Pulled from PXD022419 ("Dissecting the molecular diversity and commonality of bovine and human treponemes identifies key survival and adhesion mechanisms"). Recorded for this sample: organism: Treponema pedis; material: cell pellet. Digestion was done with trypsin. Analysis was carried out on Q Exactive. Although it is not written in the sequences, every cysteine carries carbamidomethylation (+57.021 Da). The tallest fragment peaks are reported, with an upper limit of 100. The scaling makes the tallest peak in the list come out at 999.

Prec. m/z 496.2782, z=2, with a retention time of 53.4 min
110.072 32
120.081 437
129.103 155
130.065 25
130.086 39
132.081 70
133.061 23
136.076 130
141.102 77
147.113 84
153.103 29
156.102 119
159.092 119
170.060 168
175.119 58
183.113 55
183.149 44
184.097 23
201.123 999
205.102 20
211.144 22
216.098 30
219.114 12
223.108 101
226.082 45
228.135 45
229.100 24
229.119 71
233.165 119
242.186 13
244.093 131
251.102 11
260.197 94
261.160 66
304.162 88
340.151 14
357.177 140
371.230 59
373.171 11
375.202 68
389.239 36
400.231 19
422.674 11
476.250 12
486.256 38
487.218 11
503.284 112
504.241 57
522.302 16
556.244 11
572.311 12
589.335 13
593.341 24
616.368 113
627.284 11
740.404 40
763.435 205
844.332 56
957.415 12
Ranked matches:
- DIFLNELK | very high
Modified residues: none
Calculated mass: 990.5386 Da
Error: +3.3 ppm
Share of listed intensity explained: 66%
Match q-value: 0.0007
From protein: Cyclic nucleotide binding protein (TPE_1935, S6A8T9)
Position in protein: 9-16
Explained peaks:
ion	m/z
imm(F)	120.08
y1-H2O	129.10
y1-NH3	130.09
y1	147.11
a2	201.12
internal NE-CO	216.10
internal NE-H2O	226.08
internal LN	228.14
b2	229.12
internal IF-CO	233.17
y2-H2O	242.19
internal NE	244.09
y2	260.20
internal IF	261.16
internal LNE	357.18
y3-H2O	371.23
internal FLN	375.20
y3	389.24
y4-NH3	486.26
y4	503.28
y5	616.37
y6	763.44